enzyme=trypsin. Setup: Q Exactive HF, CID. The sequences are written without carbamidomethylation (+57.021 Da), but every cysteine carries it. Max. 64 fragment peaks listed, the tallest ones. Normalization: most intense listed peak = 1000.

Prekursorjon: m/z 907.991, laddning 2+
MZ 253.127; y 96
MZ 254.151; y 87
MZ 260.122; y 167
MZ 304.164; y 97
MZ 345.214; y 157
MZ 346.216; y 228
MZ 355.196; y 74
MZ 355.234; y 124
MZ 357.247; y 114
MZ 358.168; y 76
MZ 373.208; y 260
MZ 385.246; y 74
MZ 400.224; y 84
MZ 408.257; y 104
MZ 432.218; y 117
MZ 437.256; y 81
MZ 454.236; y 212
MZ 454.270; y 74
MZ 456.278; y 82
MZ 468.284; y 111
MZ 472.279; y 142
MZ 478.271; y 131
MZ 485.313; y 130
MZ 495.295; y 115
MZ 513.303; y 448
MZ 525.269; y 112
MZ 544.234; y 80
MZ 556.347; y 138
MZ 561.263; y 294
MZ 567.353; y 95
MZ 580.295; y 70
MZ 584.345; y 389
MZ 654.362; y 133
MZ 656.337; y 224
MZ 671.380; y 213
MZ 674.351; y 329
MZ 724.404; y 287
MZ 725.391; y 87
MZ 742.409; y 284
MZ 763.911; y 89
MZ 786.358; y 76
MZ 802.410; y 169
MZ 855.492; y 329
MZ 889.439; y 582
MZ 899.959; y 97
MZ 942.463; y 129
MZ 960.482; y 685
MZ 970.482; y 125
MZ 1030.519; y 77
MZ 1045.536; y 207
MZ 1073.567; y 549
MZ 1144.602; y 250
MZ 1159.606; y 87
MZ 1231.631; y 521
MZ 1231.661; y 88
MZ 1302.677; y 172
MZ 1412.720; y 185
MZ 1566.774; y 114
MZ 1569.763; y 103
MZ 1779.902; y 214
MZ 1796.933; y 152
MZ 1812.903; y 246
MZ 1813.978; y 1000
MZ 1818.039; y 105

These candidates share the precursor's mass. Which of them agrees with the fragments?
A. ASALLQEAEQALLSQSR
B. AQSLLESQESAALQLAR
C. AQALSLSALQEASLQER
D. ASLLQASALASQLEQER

D (ASLLQASALASQLEQER).

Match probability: 0.99
Fragment assignments: [(254.151, "b3-H2O"), (304.164, "y2"), (355.234, "int(LLQ)"), (385.246, "b4"), (400.224, "int(LQAS)"), (432.218, "y3"), (485.313, "a5"), (495.295, "b5-H2O"), (513.303, "b5"), (544.234, "y4-NH3"), (556.347, "a6"), (561.263, "y4"), (584.345, "b6"), (654.362, "b7-NH3"), (656.337, "y5-H2O"), (671.380, "b7"), (674.351, "y5"), (724.404, "b8-H2O"), (725.391, "b8-NH3"), (742.409, "b8"), (763.911, "y14-NH3++"), (802.410, "y6"), (855.492, "b9"), (889.439, "y7"), (942.463, "y8-H2O"), (960.482, "y8"), (1073.567, "y9"), (1144.602, "y10"), (1231.631, "y11"), (1302.677, "y12"), (1412.720, "y13-H2O")]